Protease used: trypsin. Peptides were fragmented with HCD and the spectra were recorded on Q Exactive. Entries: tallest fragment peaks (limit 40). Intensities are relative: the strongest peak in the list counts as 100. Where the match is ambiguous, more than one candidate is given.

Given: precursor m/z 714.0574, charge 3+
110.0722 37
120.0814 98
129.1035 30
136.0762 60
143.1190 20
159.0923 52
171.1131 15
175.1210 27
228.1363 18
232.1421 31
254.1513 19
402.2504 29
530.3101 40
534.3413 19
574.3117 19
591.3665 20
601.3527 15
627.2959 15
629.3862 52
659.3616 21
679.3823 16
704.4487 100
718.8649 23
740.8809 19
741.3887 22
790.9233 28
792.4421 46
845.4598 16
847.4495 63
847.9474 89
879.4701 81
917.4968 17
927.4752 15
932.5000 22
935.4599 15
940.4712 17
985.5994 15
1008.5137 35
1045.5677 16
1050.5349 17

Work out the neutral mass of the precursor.
The expression (m/z − 1.00728) × 3 evaluates to 2139.150 Da.

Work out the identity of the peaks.
175.1210 -> y1, 232.1421 -> y2, 402.2504 -> y4, 530.3101 -> y5, 629.3862 -> y6, 792.4421 -> y7, 879.4701 -> y8, 1008.5137 -> y9, 718.8649 -> y13²⁺, 171.1131 -> b2, 534.3413 -> b5, 591.3665 -> b6, 704.4487 -> b7, 985.5994 -> b10, 143.1190 -> a2, 228.1363 -> int VQ, 110.0722 -> imm H, 120.0814 -> imm F, 136.0762 -> imm Y

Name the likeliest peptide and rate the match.
AVLHLGLPPSFESYVQAVGR (99%)

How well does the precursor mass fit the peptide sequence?
The theoretical value, m/z 714.0565, yields a relative error of +1.3 ppm.

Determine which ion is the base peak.
m/z 704.4487 = b7; the first 7 residues (AVLHLGL), charge 1+.

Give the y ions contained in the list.
y1, y2, y4, y5, y6, y7, y8, y9 and y13.